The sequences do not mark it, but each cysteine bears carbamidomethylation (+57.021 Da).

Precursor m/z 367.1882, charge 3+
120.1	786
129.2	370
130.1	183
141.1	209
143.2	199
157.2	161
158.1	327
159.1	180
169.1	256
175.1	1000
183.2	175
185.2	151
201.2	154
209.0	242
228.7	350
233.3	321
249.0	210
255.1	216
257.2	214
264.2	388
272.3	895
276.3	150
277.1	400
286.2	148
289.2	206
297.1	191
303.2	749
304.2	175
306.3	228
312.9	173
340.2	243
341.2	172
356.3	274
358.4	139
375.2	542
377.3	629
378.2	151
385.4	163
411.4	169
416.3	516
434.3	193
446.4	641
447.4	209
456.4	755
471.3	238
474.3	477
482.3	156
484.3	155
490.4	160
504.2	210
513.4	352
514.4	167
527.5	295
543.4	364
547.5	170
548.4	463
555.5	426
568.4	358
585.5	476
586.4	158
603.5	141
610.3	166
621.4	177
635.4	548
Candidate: AHMAAAGLAMR
Conf.: 99%
Mods: none | Theoretical neutral mass: 1098.5427 Da | Bonds covered: 8 of 10 | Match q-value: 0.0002 | Taxon: Methylorubrum extorquens
Fragment matches:
120.1	786 (?)
129.2	370 (?)
130.1	183 (?)
141.1	209 (?)
143.2	199 (?)
157.2	161 (?)
158.1	327 (?)
159.1	180 (?)
169.1	256 (?)
175.1	1000 (y1)
183.2	175 (?)
185.2	151 (?)
201.2	154 (?)
209.0	242 (b2)
228.7	350 (?)
233.3	321 (?)
249.0	210 (?)
255.1	216 (?)
257.2	214 (?)
264.2	388 (?)
272.3	895 (?)
276.3	150 (?)
277.1	400 (b6^2)
286.2	148 (?)
289.2	206 (y2-17)
297.1	191 (?)
303.2	749 (?)
304.2	175 (?)
306.3	228 (y2)
312.9	173 (?)
340.2	243 (b3)
341.2	172 (?)
356.3	274 (?)
358.4	139 (?)
375.2	542 (?)
377.3	629 (y3)
378.2	151 (y3 iso1)
385.4	163 (?)
411.4	169 (?)
416.3	516 (?)
434.3	193 (?)
446.4	641 (y9^2)
447.4	209 (?)
456.4	755 (?)
471.3	238 (?)
474.3	477 (?)
482.3	156 (b5)
484.3	155 (?)
490.4	160 (y4)
504.2	210 (?)
513.4	352 (?)
514.4	167 (?)
527.5	295 (?)
543.4	364 (?)
547.5	170 (?)
548.4	463 (?)
555.5	426 (?)
568.4	358 (?)
585.5	476 (?)
586.4	158 (?)
603.5	141 (?)
610.3	166 (b7)
621.4	177 (?)
635.4	548 (?)

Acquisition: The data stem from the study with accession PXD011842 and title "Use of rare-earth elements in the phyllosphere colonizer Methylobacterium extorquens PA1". Sample: Methylorubrum extorquens PA1. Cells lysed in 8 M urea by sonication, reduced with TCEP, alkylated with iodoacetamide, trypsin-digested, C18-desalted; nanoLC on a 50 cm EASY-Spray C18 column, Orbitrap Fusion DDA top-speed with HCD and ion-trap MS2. Proteins were subjected to digestion with trypsin. Spectra were acquired by HCD fragmentation; the instrument was Orbitrap Fusion. Fragments were measured at unit resolution, so match them within 0.5 m/z.